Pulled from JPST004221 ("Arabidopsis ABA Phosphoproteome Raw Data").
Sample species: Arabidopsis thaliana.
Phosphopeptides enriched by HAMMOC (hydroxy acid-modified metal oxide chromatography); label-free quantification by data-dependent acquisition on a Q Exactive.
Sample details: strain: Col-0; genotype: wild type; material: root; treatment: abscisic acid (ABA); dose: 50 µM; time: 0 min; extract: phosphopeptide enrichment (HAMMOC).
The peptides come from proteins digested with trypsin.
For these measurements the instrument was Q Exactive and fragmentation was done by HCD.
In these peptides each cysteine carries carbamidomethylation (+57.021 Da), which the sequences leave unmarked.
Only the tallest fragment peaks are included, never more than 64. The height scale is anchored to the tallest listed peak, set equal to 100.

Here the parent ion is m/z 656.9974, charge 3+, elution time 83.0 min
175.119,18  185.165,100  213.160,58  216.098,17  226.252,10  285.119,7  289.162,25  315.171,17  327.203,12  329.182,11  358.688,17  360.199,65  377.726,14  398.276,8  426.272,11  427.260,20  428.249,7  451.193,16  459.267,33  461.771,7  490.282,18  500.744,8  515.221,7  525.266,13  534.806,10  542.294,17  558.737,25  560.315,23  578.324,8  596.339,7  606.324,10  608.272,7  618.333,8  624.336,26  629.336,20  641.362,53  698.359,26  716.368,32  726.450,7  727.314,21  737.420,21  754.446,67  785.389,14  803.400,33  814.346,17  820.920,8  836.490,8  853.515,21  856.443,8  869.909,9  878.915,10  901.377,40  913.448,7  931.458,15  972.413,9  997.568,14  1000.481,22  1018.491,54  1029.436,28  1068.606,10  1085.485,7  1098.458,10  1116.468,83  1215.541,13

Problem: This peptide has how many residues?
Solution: A total of 20 residues.

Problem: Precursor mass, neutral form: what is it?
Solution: In daltons, 1967.970, from (m/z − 1.00728) × 3.

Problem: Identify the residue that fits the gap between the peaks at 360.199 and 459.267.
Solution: The residue matching the gap of 99.068 is valine (V), residue mass 99.068.

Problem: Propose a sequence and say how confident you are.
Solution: LVGGVTNLVSGASSS[Phospho]TVANR
P(correct): 0.95

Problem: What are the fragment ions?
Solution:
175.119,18[y1]  185.165,100[a2]  213.160,58[b2]  216.098,17[int. TN]  226.252,10[?]  285.119,7[?]  289.162,25[y2]  315.171,17[y6-H3PO4²⁺]  327.203,12[b4]  329.182,11[int. TNL]  358.688,17[y7-H3PO4²⁺]  360.199,65[y3]  377.726,14[?]  398.276,8[a5]  426.272,11[b5]  427.260,20[?]  428.249,7[int. VTNL]  451.193,16[y8²⁺]  459.267,33[y4]  461.771,7[?]  490.282,18[?]  500.744,8[?]  515.221,7[y10²⁺]  525.266,13[?]  534.806,10[?]  542.294,17[?]  558.737,25[y11²⁺]  560.315,23[y5]  578.324,8[?]  596.339,7[?]  606.324,10[?]  608.272,7[y12²⁺]  618.333,8[?]  624.336,26[prec-H3PO4³⁺]  629.336,20[y6-H3PO4]  641.362,53[b7]  698.359,26[?]  716.368,32[y7-H3PO4]  726.450,7[a8]  727.314,21[y6]  737.420,21[b8-NH3]  754.446,67[b8]  785.389,14[?]  803.400,33[y8-H3PO4]  814.346,17[y7]  820.920,8[?]  836.490,8[b9-NH3]  853.515,21[b9]  856.443,8[?]  869.909,9[y18-H2O²⁺]  878.915,10[y18²⁺]  901.377,40[y8]  913.448,7[?]  931.458,15[y10-H3PO4]  972.413,9[y9]  997.568,14[b11]  1000.481,22[?]  1018.491,54[y11-H3PO4]  1029.436,28[y10]  1068.606,10[b12]  1085.485,7[?]  1098.458,10[y11-H2O]  1116.468,83[y11]  1215.541,13[y12]

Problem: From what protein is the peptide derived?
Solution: Expressed protein (At2g30930, O80858), residues 110 to 129 (other genes whose proteins hold it: 2).

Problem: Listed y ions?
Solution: y1, y2, y3, y4, y5, y6, y7, y8, y9, y10, y11, y12 and y18.

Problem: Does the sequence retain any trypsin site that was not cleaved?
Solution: It has none.